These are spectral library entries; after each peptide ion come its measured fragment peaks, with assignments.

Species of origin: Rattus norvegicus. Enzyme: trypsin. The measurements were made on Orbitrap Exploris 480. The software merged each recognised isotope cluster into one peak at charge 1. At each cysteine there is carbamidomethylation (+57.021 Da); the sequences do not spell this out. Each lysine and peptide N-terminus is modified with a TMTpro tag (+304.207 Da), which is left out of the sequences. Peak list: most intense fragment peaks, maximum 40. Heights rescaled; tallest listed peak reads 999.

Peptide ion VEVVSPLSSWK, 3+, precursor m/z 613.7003
112.501 122
114.213 132
116.730 132
125.748 122
135.600 122
136.076 159
153.168 191
159.091 304 W immonium
183.149 447
227.075 270
227.085 332
298.175 134 int. SPL
302.490 130
305.214 145 intact tag
316.700 131
345.559 144
399.456 140
404.282 252 b1
409.750 208
451.319 999 y1
524.260 167
533.324 738 b2
552.936 134
592.339 248
605.394 141
632.392 876 b3
637.397 317 y2
686.975 134
705.423 358
724.431 164 y3
731.460 684 b4
739.766 151
800.483 640 b5-H2O
811.462 360 y4
818.494 535 b5
1070.558 568
1170.124 140
1194.385 145
1265.287 139
Match probability: 99%

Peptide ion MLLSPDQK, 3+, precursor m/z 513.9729
110.071 172
116.133 88
140.880 110
157.097 159 int. SP-CO
175.214 88
185.092 282 int. SP
213.086 162 int. PD
227.079 999
230.114 98
305.213 372 intact tag
320.225 266
321.208 154
323.224 269
336.219 194
363.255 119
387.718 122 y4-NH3^2
396.233 147 y4^2
416.786 242
436.254 671 b1
451.319 631 y1
461.785 96
521.343 130 a2
549.337 817 b2
552.417 94
572.880 97
578.328 182
579.376 431 y2
662.421 414 b3
694.404 220 y3
749.451 319 b4
918.314 105
1092.818 98
1189.918 93
1219.588 110
1281.146 112
1281.271 103
1380.046 106
Match probability: 99%

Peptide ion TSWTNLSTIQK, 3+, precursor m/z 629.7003
116.729 89
116.982 87
125.727 87
136.075 134
171.076 96
227.078 999
230.170 177
239.065 88
257.619 95
257.729 84
268.516 98
282.710 93
285.387 95
305.214 166 intact tag
323.225 175
340.189 198
370.124 92
389.209 213
406.261 248 b1
451.319 760 y1
457.210 448
473.206 215
493.296 95 b2
579.380 389 y2
633.354 98
662.364 108
679.372 195 b3
682.956 95
692.460 119 y3
718.254 101
780.419 346 b4
860.844 100
894.464 411 b5
1080.891 105
Match probability: 99%

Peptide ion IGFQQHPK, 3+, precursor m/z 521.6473
110.071 999 H immonium
120.080 262 F immonium
143.118 82
178.053 158
180.048 53
210.025 214
226.019 54
227.077 105
230.170 244
305.214 190 intact tag
320.225 106
321.208 57
323.224 447
336.219 68
365.226 144
392.246 147
397.199 77
418.298 106 b1
425.238 131
451.319 196 y1
457.210 225
475.319 286 b2
514.232 149
547.212 101
548.372 881 y2
594.392 82 a3
622.387 257 b3
750.445 273 b4
767.470 64
850.509 69 a5
878.502 214 b5
883.313 154
884.313 210
886.322 235
888.329 84
889.332 91
1042.450 462
1406.803 104
1408.919 143
1564.045 297
Match probability: 99%

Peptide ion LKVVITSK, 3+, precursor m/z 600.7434
110.071 287
169.134 235
170.882 111
170.934 112
186.707 189
192.829 119
227.076 661
227.086 275
230.170 485
233.180 125
305.214 369 intact tag
323.225 431
330.414 120
357.726 134
397.032 112
397.741 197
404.281 124
418.299 145 b1
425.802 137 b2^2
451.319 370 y1
457.209 306
475.338 210 b3^2
490.166 118
503.350 233
515.239 207
524.869 214 b4^2
534.356 182
569.364 141
574.388 338
587.897 121
598.356 148
639.400 277 y3
714.445 322
730.478 115
752.477 235 y4
794.473 152
869.340 132
876.493 221
986.508 142
1645.093 999
Match probability: 99%